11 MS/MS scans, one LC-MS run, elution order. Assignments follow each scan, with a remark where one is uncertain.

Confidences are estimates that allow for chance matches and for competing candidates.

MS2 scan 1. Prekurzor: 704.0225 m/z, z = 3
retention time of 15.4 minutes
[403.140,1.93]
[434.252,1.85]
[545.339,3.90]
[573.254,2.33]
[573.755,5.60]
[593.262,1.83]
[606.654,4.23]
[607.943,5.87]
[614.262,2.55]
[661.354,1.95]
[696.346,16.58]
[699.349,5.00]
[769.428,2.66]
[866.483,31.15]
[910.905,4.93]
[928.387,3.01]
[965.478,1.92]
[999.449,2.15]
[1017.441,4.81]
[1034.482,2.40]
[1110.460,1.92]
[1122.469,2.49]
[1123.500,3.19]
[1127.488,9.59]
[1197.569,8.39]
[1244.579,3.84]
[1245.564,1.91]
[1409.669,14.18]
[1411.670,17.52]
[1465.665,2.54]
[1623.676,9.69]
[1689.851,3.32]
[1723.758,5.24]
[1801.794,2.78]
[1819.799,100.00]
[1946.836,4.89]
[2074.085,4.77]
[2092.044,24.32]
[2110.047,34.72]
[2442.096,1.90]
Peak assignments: 2110.047 [precursor], 866.483 [y8], 1127.488 [b9-H2O], 1017.441 [b8], 606.654 [y16³⁺], 545.339 [y5], 1244.579 [b10], 1689.851 [y15], 928.387 [b7-H2O], 769.428 [y7], 573.254 [b9²⁺]
Matches:
1) EYKDC[+57.0215]HLAQVPSHTVVAR	highly likely, 90%

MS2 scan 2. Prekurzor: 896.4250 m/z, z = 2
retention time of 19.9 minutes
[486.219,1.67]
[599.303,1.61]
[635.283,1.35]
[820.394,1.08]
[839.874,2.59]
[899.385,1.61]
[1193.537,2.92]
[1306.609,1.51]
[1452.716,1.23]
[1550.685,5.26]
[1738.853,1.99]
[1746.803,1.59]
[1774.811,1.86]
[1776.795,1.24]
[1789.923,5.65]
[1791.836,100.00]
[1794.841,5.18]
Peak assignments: 1791.836 [precursor], 1550.685 [y12], 1193.537 [y9], 839.874 [y13²⁺], 486.219 [b4], 599.303 [b5], 1306.609 [y10], 635.283 [y5], 820.394 [y6]
Matches:
1) LQDEIQNMK[+57.0215]EEMAR	less likely, 35%

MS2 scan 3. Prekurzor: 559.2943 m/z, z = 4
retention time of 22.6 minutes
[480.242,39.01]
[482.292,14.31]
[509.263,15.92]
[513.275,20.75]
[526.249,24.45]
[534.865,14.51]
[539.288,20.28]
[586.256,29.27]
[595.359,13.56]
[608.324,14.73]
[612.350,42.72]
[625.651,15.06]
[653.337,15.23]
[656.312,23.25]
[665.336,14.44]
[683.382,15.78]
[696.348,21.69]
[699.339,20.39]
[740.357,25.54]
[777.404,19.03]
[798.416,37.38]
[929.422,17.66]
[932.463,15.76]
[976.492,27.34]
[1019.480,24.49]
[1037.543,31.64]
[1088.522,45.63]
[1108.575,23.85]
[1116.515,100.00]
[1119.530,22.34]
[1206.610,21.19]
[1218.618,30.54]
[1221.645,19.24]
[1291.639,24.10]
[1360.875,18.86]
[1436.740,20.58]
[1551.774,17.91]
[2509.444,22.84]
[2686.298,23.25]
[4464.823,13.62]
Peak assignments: 612.350 [b5], 798.416 [b7], 1037.543 [y9], 1218.618 [y11-H2O], 1108.575 [y10], 513.275 [int(LREN)], 1436.740 [y13], 1551.774 [y14], 683.382 [b6]
Matches:
1) VLRENADSLQASLRPHADEL	highly likely, 90%

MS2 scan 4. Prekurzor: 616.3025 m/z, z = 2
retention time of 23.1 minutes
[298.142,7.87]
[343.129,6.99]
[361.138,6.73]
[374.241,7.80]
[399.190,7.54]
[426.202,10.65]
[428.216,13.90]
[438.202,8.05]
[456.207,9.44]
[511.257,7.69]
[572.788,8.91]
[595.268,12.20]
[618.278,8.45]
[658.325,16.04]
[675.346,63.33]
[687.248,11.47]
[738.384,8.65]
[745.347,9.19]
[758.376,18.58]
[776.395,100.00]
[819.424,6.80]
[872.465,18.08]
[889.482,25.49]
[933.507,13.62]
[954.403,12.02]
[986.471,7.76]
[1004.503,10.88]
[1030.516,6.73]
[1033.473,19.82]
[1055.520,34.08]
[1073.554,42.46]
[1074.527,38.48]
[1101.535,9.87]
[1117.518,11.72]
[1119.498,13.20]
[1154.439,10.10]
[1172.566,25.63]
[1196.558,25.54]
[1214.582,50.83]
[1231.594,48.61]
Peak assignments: 776.395 [y6], 675.346 [y5], 1231.594 [precursor], 1055.520 [y9-H2O], 889.482 [y7], 758.376 [y6-H2O], 872.465 [y7-NH3], 658.325 [y5-NH3], 428.216 [a5], 954.403 [b9-H2O], 1004.503 [y8], 456.207 [b5], 572.788 [y10²⁺], 438.202 [b5-H2O], 298.142 [int(S[-18.0106]DL)], 374.241 [y3], 399.190 [int(S[-18.0106]DLT)], 343.129 [b4]
Matches:
1) SAS[-18.0106]DLTWDNLK	more likely than not, 75%
2) S[-18.0106]ASDLTWDNLK	less likely, 5%
3) SASD[-18.0106]LTWDNLK	less likely, 5%
The doubt is over which residue is modified.

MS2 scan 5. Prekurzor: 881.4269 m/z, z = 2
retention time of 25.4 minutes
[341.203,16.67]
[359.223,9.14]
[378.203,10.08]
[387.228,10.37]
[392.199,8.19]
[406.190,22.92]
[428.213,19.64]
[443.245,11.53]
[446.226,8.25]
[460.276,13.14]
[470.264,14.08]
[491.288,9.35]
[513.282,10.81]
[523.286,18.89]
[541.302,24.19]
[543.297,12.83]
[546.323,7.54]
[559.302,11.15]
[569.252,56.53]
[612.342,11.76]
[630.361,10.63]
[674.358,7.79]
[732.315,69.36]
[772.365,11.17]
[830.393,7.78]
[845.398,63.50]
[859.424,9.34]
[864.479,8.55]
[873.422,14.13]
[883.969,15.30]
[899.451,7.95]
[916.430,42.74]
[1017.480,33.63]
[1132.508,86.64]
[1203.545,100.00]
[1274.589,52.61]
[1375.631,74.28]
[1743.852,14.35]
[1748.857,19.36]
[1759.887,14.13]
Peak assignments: no ion series assigned
Matches: unassigned

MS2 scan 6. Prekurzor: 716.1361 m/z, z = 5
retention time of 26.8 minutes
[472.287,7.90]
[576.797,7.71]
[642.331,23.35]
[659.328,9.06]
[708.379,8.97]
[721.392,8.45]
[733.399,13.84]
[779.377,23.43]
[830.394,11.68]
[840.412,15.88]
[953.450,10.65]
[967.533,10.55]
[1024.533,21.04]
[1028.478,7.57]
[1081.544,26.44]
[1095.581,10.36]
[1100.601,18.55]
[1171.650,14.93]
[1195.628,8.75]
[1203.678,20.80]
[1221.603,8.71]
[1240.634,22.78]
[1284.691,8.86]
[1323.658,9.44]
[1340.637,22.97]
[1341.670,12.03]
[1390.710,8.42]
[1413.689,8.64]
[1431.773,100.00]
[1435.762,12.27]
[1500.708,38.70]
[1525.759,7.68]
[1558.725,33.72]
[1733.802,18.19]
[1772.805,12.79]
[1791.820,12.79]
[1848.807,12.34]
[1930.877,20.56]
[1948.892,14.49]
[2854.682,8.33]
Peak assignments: 1500.708 [y13], 1081.544 [y9], 1024.533 [y8], 1930.877 [b18-H2O], 1733.802 [b16], 1948.892 [b18], 733.399 [y6], 1323.658 [y12-NH3], 1221.603 [y11-H2O], 472.287 [y4], 576.797 [y10²⁺]
Matches:
1) GLTEGLHGFHVHEFGDNTAGC[+57.0215]TSAGPH[+57.0215]FNPLSR	less likely, 35%

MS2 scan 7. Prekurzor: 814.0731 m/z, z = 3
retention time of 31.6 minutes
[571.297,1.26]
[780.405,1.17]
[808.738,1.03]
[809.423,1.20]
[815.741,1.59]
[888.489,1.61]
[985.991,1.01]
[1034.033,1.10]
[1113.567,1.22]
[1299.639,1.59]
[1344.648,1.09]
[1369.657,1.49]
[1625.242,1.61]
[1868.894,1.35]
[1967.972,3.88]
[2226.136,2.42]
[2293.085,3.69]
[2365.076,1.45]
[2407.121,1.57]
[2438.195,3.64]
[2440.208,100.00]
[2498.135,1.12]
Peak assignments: 2440.208 [precursor], 1967.972 [y16], 1299.639 [b11], 1369.657 [y11], 1868.894 [y15]
Matches:
1) TNEKVELQELN[+0.9840]DRFANYIDK	about even, 45%
2) TNEKVELQELNDRFAN[+0.9840]YIDK	less likely, 5%
The doubt is over which residue is modified.

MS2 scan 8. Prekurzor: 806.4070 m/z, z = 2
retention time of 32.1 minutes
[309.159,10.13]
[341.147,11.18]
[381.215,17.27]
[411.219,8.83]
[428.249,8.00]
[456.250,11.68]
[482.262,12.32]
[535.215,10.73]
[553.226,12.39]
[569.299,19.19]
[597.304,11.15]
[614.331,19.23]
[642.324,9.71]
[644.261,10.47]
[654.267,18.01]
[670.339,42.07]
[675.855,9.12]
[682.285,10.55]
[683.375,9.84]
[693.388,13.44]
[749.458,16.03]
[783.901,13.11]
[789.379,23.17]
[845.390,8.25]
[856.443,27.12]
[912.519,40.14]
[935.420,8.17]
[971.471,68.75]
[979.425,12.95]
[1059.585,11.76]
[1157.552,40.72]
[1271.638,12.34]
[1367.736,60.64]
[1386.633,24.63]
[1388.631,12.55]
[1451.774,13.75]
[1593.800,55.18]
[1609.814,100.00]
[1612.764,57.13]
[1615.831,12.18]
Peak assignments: 1367.736 [y12], 912.519 [y8], 749.458 [y7], 553.226 [b5], 1059.585 [y9], 535.215 [b5-H2O], 682.285 [b6-H2O], 675.855 [y12-NH3²⁺]
Matches:
1) EDPQT[-18.0106]FYYAVAVVK	less likely, 20%
2) ED[-18.0106]PQTFYYAVAVVK	less likely, 10%
3) E[-18.0106]DPQTFYYAVAVVK	less likely, 10%
The doubt is over which residue is modified.

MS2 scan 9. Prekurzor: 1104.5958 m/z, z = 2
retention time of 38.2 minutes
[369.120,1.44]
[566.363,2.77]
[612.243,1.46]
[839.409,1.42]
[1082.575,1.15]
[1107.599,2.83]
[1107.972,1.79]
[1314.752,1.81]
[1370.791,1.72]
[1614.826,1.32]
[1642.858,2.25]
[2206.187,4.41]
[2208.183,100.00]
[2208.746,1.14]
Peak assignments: 2208.183 [precursor], 566.363 [y5], 1642.858 [b15], 1370.791 [y13], 612.243 [b5], 1614.826 [a15]
Matches:
1) [+57.0215]-C[+57.0215]PAPELLGGPSVFLFPPKPK	less likely, 30%
2) C[+57.0215]PAPE[+57.0215]LLGGPSVFLFPPKPK	less likely, 5%
The doubt is over which residue is modified.

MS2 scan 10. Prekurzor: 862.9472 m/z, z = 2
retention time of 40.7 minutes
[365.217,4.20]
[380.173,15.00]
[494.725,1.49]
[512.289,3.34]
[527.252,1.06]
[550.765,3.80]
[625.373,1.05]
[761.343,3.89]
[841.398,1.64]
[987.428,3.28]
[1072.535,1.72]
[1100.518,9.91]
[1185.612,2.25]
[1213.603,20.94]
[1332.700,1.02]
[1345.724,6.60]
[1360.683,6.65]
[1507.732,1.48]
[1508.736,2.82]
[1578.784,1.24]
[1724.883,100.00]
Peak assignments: no ion series assigned
Matches: unassigned

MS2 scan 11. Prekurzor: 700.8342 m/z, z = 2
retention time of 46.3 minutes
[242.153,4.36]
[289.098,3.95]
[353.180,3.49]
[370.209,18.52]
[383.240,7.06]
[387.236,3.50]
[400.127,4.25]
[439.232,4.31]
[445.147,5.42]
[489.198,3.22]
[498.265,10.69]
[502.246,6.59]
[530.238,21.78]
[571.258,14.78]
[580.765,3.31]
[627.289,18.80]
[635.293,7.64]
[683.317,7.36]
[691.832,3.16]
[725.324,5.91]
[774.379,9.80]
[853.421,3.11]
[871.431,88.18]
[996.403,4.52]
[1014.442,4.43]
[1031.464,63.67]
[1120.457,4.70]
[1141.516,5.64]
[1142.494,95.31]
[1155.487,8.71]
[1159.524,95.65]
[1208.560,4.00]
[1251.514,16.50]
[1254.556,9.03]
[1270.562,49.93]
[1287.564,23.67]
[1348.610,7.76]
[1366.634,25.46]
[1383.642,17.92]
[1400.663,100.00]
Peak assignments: 1400.663 [precursor], 1159.524 [y9], 1142.494 [y9-NH3], 871.431 [y7], 1031.464 [y8], 1270.562 [y10-NH3], 1287.564 [y10], 530.238 [b4], 627.289 [b5], 370.209 [b3], 571.258 [y9-H2O²⁺], 498.265 [y4], 774.379 [y6], 1254.556 [b10], 1155.487 [b9], 635.293 [y10-H2O²⁺], 383.240 [y3], 502.246 [a4], 725.324 [int(PFEDHV)], 1141.516 [y9-H2O], 1014.442 [y8-NH3], 242.153 [b2], 289.098 [int(QC[+57.0215])], 353.180 [b3-NH3], 489.198 [int(PFED)], 691.832 [precursor-H2O²⁺], 853.421 [y7-H2O]
Matches:
1) LQQC[+57.0215]PFEDHVK	almost certain, 99%

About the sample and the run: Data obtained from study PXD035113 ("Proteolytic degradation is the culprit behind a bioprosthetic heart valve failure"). Sample from Homo sapiens. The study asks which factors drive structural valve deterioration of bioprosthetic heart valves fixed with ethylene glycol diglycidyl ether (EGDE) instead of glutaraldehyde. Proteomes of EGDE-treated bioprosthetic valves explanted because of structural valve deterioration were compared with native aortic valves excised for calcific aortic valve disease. The enzyme used for digestion was trypsin. The instrument used was maXis.